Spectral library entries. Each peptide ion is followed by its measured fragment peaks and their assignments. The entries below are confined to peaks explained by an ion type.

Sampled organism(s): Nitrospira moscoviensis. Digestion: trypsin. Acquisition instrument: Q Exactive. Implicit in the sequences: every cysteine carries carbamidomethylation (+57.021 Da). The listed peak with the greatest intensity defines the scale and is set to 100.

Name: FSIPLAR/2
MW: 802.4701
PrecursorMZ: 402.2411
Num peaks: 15
70.0657 12 immonium P
86.0967 100 immonium L/I
120.0805 50 immonium F
175.1187 17 y(1)
183.1493 6 int IP-CO
207.1115 13 a(2)
211.1441 6 int IP
217.0953 4 b(2)-H2O
228.6488 17 y(4) 2+
235.1067 8 b(2)
359.2375 6 y(3)
439.2663 6 y(4)-NH3
456.2908 56 y(4)
569.3782 7 y(5)
656.4086 4 y(6)
Confidence in the match: very high, 99%